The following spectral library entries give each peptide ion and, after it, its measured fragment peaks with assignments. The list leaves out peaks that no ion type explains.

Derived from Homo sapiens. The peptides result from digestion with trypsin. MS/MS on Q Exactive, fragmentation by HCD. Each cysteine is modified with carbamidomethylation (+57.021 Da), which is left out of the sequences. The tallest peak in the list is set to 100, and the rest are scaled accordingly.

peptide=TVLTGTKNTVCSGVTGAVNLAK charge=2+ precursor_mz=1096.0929
129.102 51 y1-H2O
147.113 27 y1
173.129 35 a2
201.123 70 b2
218.150 32 y2
314.207 29 b3
331.234 26 y3
415.256 9 b4
428.251 21 y4-NH3
445.276 60 y4
544.346 27 y5
555.314 22 b6-H2O
573.322 10 b6
672.403 43 y7
701.419 8 b7
709.865 10 b14 2+
773.452 53 y8
779.897 8 b16-H2O 2+
780.398 9 b16-H2O 2+ 13C
797.455 8 b8-H2O
809.935 9 y16 2+
815.461 28 b8
824.422 19 b17 2+
860.458 10 y17 2+
872.521 9 y9
888.965 30 y18 2+
916.510 24 b9
929.542 20 y10
930.984 18 b19 2+
939.490 42 y19 2+
987.523 22 b20 2+
988.023 41 b20 2+ 13C
996.030 50 y20 2+
1015.577 29 b10
1016.573 50 y11
1087.086 33 precursor-H2O 2+
1087.586 79 precursor-NH3 2+
1176.601 100 y12
1275.672 36 y13
1376.722 38 y14
1418.727 28 b14
1490.760 69 y15
1618.852 21 y16
1746.905 19 b18
1776.924 25 y18
1877.988 8 y19
How sure: 0.99

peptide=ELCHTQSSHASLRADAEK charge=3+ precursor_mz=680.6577
110.071 31 imm H
129.102 16 y1-H2O
130.086 17 y1-NH3
133.043 23 imm C(cam)
147.113 25 y1
215.139 29 a2
225.123 5 b2-H2O
243.134 6 b2
258.145 5 y2-H2O
276.154 4 y2
298.096 8 int. CH
347.192 17 y3
385.153 5 b3-H2O
403.164 6 b3
512.229 4 a4
522.213 5 b4-H2O
531.723 6 b9-H2O 2+
540.224 5 b4
546.603 9 y15 3+
549.289 8 y10 2+
592.802 4 y11 2+
599.947 27 y16 3+
623.260 5 b5-H2O
636.319 12 y12 2+
637.641 7 y17 3+
674.651 100 precursor-H2O 3+
691.342 4 y13-H2O 2+
691.839 6 y13-NH3 2+
700.348 11 y13 2+
741.865 7 y14-H2O 2+
750.871 45 y14 2+
802.439 4 y7
810.397 15 y15-H2O 2+
819.401 33 y15 2+
838.383 11 b15-H2O 2+
847.387 14 b15 2+
882.905 5 b16 2+
889.470 20 y8
890.908 8 y16-NH3 2+
899.415 25 y16 2+
925.382 5 b8-H2O
938.421 13 b17-H2O 2+
942.500 4 y9-H2O
947.429 12 b17 2+
960.509 23 y9
1097.568 5 y10
1271.627 5 y12
How sure: 0.99

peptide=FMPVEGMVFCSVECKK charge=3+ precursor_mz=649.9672
104.053 9 imm M
120.081 100 imm F
129.102 72 y1-H2O
130.086 10 y1-NH3
133.043 16 imm C(cam)
147.113 14 y1
169.133 69 int. PV-CO
197.128 37 int. PV
251.121 91 a2
279.116 16 b2
286.139 7 int. VEG
289.133 9 int. CK
318.112 14 int. EGM
326.170 19 int. PVE
383.191 16 int. PVEG
417.180 7 int. VEGM
435.237 18 y3
455.709 8 y7 2+
514.233 31 int. PVEGM
529.244 10 y8 2+
557.263 19 y14 3+
564.283 13 y4
613.301 26 int. PVEGMV
663.350 9 y5
672.806 13 y11 2+
728.325 13 y12-H2O 2+
737.328 26 y12 2+
750.381 42 y6
786.864 14 y13 2+
835.389 36 y14 2+
910.412 41 y7
1057.480 62 y8
1156.548 28 y9
1344.609 24 y11
1473.651 23 y12
How sure: 0.99

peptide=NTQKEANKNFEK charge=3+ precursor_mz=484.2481
101.071 19 imm Q
102.055 14 imm E
120.081 19 imm F
129.102 100 y1-H2O
130.086 39 y1-NH3
147.113 59 y1
188.103 35 a2
216.098 20 b2
230.113 14 int. TQ
258.145 17 y2-H2O
262.118 9 int. NF
276.155 12 y2
333.184 5 y5 2+
423.225 20 y3
425.724 12 y7 2+
446.234 16 y11 3+
478.244 22 precursor-H2O 3+
478.574 27 precursor-NH3 3+
481.240 5 y8-H2O 2+
520.239 12 y4-NH3
537.267 41 y4
545.777 5 y9-NH3 2+
554.292 34 y9 2+
601.295 14 b5
609.316 26 y10-H2O 2+
609.810 54 y10-NH3 2+
618.322 18 y10 2+
644.306 5 b11-NH3 2+
665.356 11 y5
668.845 41 y11 2+
779.404 12 y6
850.439 20 y7
961.471 5 y8-H2O
962.463 5 y8-NH3
979.482 34 y8
1107.573 9 y9
How sure: 0.99